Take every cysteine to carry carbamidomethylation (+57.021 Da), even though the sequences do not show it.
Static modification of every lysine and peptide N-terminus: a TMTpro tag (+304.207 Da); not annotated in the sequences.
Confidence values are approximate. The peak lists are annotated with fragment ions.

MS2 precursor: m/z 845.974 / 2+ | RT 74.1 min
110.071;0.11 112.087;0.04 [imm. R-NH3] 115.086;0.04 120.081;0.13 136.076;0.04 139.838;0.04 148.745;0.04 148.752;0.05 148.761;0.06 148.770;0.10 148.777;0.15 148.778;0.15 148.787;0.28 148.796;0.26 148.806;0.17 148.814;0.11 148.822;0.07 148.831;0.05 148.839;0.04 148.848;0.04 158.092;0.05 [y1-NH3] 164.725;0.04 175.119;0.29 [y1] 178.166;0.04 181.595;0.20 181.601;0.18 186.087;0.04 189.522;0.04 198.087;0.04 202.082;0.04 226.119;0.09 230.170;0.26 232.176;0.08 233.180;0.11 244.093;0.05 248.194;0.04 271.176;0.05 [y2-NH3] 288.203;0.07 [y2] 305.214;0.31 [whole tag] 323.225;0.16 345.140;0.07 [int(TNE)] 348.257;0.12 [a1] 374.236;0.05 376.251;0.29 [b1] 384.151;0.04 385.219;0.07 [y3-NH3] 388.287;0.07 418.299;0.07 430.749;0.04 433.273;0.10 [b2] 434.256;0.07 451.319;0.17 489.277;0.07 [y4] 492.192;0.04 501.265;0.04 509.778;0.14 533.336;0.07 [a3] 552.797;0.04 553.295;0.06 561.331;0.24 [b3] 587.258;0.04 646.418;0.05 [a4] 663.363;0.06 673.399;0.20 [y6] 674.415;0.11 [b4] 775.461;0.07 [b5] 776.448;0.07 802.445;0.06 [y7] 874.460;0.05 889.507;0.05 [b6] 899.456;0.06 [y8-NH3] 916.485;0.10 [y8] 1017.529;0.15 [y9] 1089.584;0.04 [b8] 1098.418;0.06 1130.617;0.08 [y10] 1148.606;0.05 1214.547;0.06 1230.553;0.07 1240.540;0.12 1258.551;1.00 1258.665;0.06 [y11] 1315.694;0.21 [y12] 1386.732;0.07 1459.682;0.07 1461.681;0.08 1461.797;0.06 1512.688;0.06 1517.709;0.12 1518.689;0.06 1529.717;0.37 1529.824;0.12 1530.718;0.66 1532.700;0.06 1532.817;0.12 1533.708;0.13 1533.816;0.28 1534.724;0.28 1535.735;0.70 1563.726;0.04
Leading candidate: AGQITNEALSNIR
Certainty: 99%
Calculated mass: 1689.9334 Da; Protein match: Bile salt export pump (Abcb11, Q9QY30)

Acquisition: Material from Mus musculus was analysed. Proteolysis: trypsin. The measurements used Orbitrap Eclipse as the mass spectrometer and HCD for fragmentation.